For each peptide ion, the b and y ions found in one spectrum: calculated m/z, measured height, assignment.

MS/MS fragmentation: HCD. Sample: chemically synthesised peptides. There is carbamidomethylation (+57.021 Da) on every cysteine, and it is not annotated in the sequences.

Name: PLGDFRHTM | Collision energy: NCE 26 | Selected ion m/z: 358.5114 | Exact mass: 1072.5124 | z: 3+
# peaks
150.0583;24 y1
211.1441;23 b2
251.1060;29 y2
268.1656;7 b3
346.1709;100 y5 2+
383.1925;59 b4
388.1649;3 y3
403.6843;5 y6 2+
412.2141;32 b7 2+
432.1951;54 y7 2+
462.7379;10 b8 2+
488.7371;85 y8 2+
544.2661;5 y4
686.3621;7 b6
691.3344;10 y5
806.3614;6 y6
823.4210;2 b7
863.3829;16 y7

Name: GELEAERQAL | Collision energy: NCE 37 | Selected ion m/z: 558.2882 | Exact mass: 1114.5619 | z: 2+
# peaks
132.1019;15 y1
187.0713;53 b2
203.1390;5 y2
300.1554;12 b3
331.1976;2 y3
487.2987;18 y4
616.3413;24 y5
687.3784;100 y6
785.3788;6 b7
816.4210;87 y7
913.4374;6 b8
929.5051;34 y8
984.4745;3 b9

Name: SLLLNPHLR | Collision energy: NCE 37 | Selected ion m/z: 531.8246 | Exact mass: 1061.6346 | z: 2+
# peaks
175.1190;26 y1
201.1234;92 b2
261.6610;9 y4 2+
288.2030;11 y2
314.2074;33 b3
318.6824;5 y5 2+
375.2245;3 y6 2+
425.2619;8 y3
427.2915;1 b4
431.7665;2 y7 2+
522.3147;100 y4
636.3576;67 y5
749.4417;69 y6
862.5258;47 y7

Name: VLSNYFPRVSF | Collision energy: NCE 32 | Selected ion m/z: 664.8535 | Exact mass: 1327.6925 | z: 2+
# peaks
166.0863;9 y1
213.1598;34 b2
253.1183;5 y2
300.1918;5 b3
414.2347;1 b4
508.2878;6 y4
577.2980;3 b5
605.3406;85 y5
752.4090;64 y6
915.4723;38 y7
1029.5153;26 y8
1116.5472;100 y9
1229.6313;7 y10

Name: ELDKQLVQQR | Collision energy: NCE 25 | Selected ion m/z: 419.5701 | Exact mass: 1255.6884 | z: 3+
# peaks
175.1190;10 y1
216.1217;3 y3 2+
265.6559;4 y4 2+
303.1775;14 y2
431.2361;100 y3
450.2747;4 y7 2+
507.7882;14 y8 2+
530.3045;27 y4
564.3302;4 y9 2+
614.3144;2 b5
643.3886;5 y5
727.3985;3 b6
771.4471;2 y6

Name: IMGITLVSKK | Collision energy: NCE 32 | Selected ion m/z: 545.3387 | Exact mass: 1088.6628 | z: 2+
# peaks
147.1128;5 y1
245.1318;25 b2
275.2078;3 y2
302.1533;23 b3
362.2398;13 y3
394.7657;1 y7 2+
415.2374;2 b4
423.2764;9 y8 2+
461.3082;8 y4
488.7966;26 y9 2+
516.2850;2 b5
574.3923;8 y5
675.4399;35 y6
788.5240;6 y7
845.5455;100 y8
976.5859;29 y9

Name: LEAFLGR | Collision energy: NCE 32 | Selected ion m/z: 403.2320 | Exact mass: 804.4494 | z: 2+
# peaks
175.1190;15 y1
232.1404;11 y2
243.1339;27 b2
314.1711;3 b3
345.2245;14 y3
492.2929;20 y4
563.3300;100 y5
692.3726;38 y6

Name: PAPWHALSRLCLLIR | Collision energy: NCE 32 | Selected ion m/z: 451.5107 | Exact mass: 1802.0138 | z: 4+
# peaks
169.0972;18 b2
175.1190;23 y1
288.2030;2 y2
295.1477;12 b5 2+
387.2083;16 b7 2+
401.2871;3 y3
451.2712;76 y11 3+
452.2292;6 b4
513.2977;6 y12 3+
514.3712;3 y4
515.8131;10 y8 2+
545.6486;30 y13 3+
569.3276;16 y14 3+
572.3552;34 y9 2+
607.8737;92 y10 2+
676.4032;100 y11 2+
769.4428;40 y12 2+
787.4858;3 y6

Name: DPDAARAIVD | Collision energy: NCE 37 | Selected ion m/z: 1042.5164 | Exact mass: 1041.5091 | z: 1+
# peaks
213.0870;16 b2
233.1132;4 y2
328.1139;28 b3
399.1510;20 b4
470.1881;13 b5
573.3355;5 y5
626.2892;5 b6
644.3726;4 y6
715.4097;82 y7
810.4105;4 b8
830.4366;5 y8
909.4789;8 b9
927.4894;100 y9